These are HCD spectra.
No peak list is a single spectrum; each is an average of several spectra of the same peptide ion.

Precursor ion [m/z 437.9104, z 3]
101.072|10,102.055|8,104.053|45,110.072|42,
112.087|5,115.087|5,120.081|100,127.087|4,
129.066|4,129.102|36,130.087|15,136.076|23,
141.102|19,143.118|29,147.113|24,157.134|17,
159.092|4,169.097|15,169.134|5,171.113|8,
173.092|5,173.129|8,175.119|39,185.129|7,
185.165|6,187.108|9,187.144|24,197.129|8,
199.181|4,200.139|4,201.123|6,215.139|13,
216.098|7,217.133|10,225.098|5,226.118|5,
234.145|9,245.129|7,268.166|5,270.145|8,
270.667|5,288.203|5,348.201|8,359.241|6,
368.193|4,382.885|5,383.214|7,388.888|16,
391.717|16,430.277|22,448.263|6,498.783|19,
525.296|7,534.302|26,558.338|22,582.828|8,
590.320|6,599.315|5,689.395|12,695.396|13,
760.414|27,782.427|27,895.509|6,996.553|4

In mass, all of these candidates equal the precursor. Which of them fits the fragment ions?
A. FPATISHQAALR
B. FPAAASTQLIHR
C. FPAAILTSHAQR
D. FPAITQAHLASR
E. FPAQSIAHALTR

The answer is A.

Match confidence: almost certain, 99%
Peak labels: y(1) at 175.119, y(2) at 288.203, y(3) at 359.241, y(4) at 430.277, y(5) at 558.338, y(6) at 695.396, y(6)++ at 348.201, y(7) at 782.427, y(7)++ at 391.717, y(8) at 895.509, y(8)++ at 448.263, y(9) at 996.553, y(9)++ at 498.783, y(10)++ at 534.302, y(11)++ at 582.828, y(11)+++ at 388.888, b(2) at 245.129, y(10)-H2O++ at 525.296, b(6)-H2O at 599.315, a(2) at 217.133, internal-PA-CO at 141.102, internal-AL-CO at 157.134, internal-PA at 169.097, internal-AT at 173.092, internal-IS-CO at 173.129, internal-AL at 185.129, internal-TI-CO at 187.144, internal-TI-H2O at 197.129, internal-IS at 201.123, internal-TI at 215.139, internal-SH at 225.098, internal-PAT at 270.145, imm(Q) at 101.072, imm(H) at 110.072, imm(R-NH3) at 112.087, imm(F) at 120.081